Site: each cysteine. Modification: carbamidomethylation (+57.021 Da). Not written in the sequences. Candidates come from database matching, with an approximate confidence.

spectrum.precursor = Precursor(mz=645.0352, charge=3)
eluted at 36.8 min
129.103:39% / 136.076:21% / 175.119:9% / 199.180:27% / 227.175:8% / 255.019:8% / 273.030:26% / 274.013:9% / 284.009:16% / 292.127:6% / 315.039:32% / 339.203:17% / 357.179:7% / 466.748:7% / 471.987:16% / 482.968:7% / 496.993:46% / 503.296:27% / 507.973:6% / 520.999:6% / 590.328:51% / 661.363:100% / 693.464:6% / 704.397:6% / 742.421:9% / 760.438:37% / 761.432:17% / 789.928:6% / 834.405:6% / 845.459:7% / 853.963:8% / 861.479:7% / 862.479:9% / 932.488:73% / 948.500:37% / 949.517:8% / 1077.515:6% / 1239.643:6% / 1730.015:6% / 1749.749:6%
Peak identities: 175.119 [y1+], 503.296 [y5+], 590.328 [y6+], 661.363 [y7+], 760.438 [y8+], 861.479 [y9+], 948.500 [y10+], 1239.643 [y12+], 227.175 [b2+], 693.464 [b6+], 742.421 [y8-H2O+], 199.180 [a2+], 292.127 [internal QY], 339.203 [internal PLQ], 136.076 [Y immonium], 862.479 [y9+ iso1]
Hits:
1. IIKPLQYQSTVASGTVAR selected as M+1: probable
Formula: C86H146N24O26; Share of listed intensity explained: 50%; Backbone bonds with an ion: 9 of 17; Protein match: Nucleolar GTP-binding protein 2 (GNL2, Q13823); Organism: Homo sapiens; Observed mass: 1932.084 Da (M+1 peak)

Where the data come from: This one is from Homo sapiens. Digestion enzyme: trypsin. Peptide fragmentation: HCD.